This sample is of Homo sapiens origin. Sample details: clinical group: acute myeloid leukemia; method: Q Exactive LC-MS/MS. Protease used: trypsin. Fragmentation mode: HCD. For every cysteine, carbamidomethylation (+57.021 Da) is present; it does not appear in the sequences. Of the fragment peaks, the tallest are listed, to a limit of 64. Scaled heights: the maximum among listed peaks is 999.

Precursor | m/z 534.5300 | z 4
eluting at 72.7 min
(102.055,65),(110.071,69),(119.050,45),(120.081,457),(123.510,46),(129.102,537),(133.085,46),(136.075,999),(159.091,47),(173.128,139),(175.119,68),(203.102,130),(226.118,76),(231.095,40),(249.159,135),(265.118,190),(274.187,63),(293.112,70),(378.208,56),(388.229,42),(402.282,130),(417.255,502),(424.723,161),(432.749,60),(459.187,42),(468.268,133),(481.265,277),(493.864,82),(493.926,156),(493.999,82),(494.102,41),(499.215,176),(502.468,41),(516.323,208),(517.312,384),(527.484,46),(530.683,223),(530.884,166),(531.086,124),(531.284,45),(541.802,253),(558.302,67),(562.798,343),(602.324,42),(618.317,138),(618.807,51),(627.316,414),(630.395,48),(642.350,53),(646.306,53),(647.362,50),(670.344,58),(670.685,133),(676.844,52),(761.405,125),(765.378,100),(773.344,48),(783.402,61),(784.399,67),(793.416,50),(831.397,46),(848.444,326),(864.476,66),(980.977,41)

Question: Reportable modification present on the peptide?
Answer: No reportable modification.

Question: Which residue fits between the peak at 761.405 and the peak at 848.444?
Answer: Delta = 87.039; match: serine (S) (residue mass 87.032).

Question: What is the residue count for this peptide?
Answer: It contains 18 residues.

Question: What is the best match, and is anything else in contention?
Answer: YNKLYTVEYLSNMVGGRK, 99%

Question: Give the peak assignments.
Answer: Imm-E at 102.055 | y1-18 at 129.102 | Imm-Y at 136.075 | internal YT at 265.118 | internal EY at 293.112 | a3 at 378.208 | y4 at 417.255 | y8^2 at 424.723 | y9^2 at 481.265 | y5 at 516.323 | y10^2 at 562.798 | y11-18^2 at 618.317 | y11-17^2 at 618.807 | y11^2 at 627.316 | y6 at 647.362 | y12^2 at 676.844 | y7 at 761.405 | b6 at 783.402 | y8 at 848.444